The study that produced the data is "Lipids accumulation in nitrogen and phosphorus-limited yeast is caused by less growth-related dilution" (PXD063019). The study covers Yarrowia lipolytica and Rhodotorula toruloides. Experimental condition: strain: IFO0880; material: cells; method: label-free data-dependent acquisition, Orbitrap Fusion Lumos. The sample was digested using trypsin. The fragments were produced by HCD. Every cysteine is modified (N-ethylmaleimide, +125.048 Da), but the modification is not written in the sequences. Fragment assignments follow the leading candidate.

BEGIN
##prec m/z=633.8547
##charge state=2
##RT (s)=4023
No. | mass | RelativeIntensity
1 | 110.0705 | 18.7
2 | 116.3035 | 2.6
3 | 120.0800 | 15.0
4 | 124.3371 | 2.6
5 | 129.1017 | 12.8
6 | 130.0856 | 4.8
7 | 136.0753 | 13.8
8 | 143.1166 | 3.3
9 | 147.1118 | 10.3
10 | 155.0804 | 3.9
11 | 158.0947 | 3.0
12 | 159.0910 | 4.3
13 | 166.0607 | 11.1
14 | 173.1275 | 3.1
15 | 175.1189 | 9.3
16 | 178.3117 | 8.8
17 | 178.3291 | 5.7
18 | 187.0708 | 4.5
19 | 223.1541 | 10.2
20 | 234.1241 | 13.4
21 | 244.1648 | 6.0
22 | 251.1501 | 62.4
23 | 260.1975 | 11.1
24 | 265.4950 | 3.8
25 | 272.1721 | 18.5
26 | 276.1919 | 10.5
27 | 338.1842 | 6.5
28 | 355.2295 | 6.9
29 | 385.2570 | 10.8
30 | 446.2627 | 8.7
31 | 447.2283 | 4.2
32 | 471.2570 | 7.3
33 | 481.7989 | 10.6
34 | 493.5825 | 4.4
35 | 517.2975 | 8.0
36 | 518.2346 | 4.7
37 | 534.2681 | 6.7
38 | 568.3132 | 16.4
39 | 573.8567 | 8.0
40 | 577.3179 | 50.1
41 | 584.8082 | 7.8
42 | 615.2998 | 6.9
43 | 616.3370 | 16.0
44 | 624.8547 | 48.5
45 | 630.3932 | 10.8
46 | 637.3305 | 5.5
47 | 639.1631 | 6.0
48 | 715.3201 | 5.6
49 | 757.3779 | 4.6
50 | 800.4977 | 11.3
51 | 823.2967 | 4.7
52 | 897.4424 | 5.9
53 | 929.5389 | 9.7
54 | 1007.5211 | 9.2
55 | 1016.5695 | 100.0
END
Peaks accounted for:
1016.5695: y10
251.1501: b2
577.3179: y11^2
624.8547: precursor-18^2
110.0705: H immonium
568.3132: y11-18^2
129.1017: y1-18
800.4977: y8
260.1975: y2
630.3932: y6
147.1118: y1
223.1541: a2
929.5389: y9
1007.5211: b10
446.2627: y4
517.2975: y5
338.1842: b3
637.3305: b6
130.0856: y1-17
187.0708: int. EG
Peptide candidates:
* LHSEGILAGELK (high, 99%)
Precursor mass error: -2.4 ppm
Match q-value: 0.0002
Neutral mass: 1265.695 Da
Termini: one end was not made by the enzyme
Residues whose order the peaks leave open: G5-I6, G9-E10